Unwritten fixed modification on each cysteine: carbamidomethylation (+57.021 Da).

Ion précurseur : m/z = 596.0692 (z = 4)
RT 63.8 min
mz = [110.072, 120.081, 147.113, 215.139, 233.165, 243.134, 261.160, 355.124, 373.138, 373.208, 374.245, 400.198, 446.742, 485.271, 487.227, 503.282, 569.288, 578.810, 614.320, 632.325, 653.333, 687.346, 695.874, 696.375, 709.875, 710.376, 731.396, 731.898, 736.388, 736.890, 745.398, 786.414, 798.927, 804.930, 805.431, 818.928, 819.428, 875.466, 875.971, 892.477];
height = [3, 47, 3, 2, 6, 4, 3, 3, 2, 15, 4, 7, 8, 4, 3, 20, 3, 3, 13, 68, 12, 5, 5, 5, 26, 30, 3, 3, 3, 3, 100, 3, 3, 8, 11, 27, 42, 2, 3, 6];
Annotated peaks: 632.325 y5, 120.081 imm. F, 819.428 b15++ isotope, 710.376 b13++ isotope, 818.928 b15++, 709.875 b13++, 503.282 y4, 373.208 y6++, 614.320 y5-H2O, 653.333 b12++, 446.742 y7++, 400.198 b3, 892.477 y7, 233.165 internal FL-CO, 687.346 b6, 243.134 internal LE, 485.271 y4-H2O, 875.971 b16++ isotope, 736.890 b14-H2O++ isotope, 261.160 internal FL, 786.414 b7, 147.113 y1, 569.288 b10++, 355.124 internal EEN-H2O, 736.388 b14-H2O++, 110.072 imm. H, 487.227 b4, 373.138 internal EEN, 875.466 b16++, 215.139 internal LE-CO
Putative IDs:
1. VYHSSLVVDHPALAFLEENLK, secure
Mods: none
Precursor mass error: +2.1 ppm
Organism: Homo sapiens
Residues whose order the peaks leave open: V1-H3, S5-L6, V8-H10, P11-A12, E18-L20

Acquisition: Organism of origin: Homo sapiens. The digestion used trypsin. Precursors were fragmented using HCD.